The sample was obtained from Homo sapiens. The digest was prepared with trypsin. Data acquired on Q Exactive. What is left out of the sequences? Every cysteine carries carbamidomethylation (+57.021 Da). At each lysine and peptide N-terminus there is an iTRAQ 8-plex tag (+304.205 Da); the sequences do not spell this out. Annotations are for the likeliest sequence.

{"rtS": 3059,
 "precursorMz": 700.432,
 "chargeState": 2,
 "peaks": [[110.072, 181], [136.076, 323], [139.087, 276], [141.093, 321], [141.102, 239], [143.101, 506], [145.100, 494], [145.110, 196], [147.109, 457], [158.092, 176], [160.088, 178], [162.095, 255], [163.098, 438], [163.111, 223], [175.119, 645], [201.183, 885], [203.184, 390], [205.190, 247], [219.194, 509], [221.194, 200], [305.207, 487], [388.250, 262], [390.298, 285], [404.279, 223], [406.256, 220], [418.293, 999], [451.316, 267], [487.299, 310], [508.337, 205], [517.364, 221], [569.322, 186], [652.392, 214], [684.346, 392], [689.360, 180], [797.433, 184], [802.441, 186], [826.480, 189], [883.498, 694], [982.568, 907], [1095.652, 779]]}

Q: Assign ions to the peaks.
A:
175.119  y1 +R
487.299  y4 +VNV
826.480  y7 +PLE
883.498  y8 +G
982.568  y9 +V
418.293  b1 +I
517.364  b2 +V
158.092  y1-NH3
390.298  a1

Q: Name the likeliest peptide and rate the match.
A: IVGPLEVNVR [0.99]

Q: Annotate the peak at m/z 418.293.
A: The peak at m/z 418.293 belongs to b1, i.e. the first residue (I), charge 1+.

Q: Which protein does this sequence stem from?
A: Cartilage intermediate layer protein 1 (CILP, O75339), residues 960 to 969.